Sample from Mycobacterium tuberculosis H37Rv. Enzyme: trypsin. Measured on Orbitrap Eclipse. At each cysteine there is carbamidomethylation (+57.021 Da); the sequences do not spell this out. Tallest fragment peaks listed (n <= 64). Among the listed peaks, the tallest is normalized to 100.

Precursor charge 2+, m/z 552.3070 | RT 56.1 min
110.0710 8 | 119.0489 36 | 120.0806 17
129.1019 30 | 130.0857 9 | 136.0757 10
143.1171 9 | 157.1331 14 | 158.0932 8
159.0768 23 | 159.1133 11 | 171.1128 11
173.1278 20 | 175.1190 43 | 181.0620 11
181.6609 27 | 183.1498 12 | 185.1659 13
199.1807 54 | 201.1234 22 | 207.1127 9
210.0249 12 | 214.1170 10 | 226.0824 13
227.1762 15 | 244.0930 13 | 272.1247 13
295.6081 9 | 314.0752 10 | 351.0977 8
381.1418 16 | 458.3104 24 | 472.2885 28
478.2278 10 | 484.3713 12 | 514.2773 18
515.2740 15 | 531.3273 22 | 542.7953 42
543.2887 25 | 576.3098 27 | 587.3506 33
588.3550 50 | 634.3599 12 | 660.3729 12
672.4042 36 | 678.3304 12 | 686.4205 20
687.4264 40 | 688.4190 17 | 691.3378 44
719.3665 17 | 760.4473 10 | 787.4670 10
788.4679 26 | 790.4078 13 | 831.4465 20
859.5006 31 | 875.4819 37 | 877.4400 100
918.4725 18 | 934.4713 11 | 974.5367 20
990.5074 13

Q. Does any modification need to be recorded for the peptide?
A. No, none to report.

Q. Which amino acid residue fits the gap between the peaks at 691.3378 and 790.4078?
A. A gap of 99.0700 fits valine (V), residue mass 99.0684.

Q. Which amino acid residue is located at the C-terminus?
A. Arginine, R.

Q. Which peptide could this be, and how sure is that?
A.
1) LLSVDSTNVR [near certain, 99%]

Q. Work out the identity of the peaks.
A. y1 at 175.1190, y5 at 576.3098, y6 at 691.3378, y7 at 790.4078, y8 at 877.4400, b2 at 227.1762, y1-NH3 at 158.0932, a2 at 199.1807
Probably co-isolated: QDATVEVAIR (2+, m/z 551.30): b2 at 244.0930, y4 at 458.3104, y5 at 587.3506, y6 at 686.4205, y7 at 787.4670